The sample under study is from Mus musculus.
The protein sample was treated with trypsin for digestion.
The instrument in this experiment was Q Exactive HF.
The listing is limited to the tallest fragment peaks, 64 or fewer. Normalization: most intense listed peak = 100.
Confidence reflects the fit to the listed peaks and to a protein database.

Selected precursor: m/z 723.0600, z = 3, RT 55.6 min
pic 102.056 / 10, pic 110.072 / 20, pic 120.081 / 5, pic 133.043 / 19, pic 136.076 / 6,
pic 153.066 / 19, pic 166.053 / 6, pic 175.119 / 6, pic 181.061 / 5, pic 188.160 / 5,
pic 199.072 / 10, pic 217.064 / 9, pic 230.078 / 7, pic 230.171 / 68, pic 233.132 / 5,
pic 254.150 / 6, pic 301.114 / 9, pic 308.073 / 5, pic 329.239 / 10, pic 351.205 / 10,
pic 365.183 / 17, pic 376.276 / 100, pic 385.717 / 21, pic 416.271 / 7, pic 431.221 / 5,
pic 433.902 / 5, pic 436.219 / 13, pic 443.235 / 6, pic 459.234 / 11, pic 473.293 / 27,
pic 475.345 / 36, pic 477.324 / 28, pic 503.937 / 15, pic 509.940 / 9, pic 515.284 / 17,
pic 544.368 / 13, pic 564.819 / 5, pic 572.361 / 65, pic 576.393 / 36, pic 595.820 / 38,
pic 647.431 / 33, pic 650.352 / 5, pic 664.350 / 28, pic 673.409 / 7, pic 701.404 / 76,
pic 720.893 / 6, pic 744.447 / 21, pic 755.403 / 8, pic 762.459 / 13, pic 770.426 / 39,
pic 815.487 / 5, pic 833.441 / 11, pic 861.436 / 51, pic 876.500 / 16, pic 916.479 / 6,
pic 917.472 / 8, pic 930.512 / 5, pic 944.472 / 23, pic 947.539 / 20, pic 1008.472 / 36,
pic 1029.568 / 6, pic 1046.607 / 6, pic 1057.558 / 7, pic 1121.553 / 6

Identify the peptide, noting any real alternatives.
(+229.16)-VSGVEC(+57.02)M(+15.99)IVANDATVK(+229.16) [99%]

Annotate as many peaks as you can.
y1 (376.276), b5 (701.404), intact tag (230.171), b4 (572.361), b6 (861.436), b7 (1008.472), y2 (475.345), y3 (576.393), y4 (647.431), b3 (473.293), b7-CH4SO (944.472), y5-H2O (744.447), y7 (947.539), imm. C(cam) (133.043), y6 (876.500), y5 (762.459), a4 (544.368), a6 (833.441), b1 (329.239), imm. E (102.056), AND internal (301.114), a5 (673.409), b2 (416.271), ND internal (230.078), b8-CH4SO (1057.558), y8 (1046.607), b8 (1121.553), y7-NH3 (930.512), C(+57.02)M(+15.99) internal (308.073)

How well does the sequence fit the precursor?
m/z (calc) = 723.0550; error = +7.0 ppm.

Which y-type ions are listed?
y1, y2, y3, y4, y5, y6, y7 and y8.

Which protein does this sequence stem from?
Methylcrotonoyl-CoA carboxylase beta chain, mitochondrial (Mccc2, Q3ULD5), residues 126 to 141.

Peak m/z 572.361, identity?
The signal at m/z 572.361 is annotated b4: the first 4 residues (VSGV), charge 1+.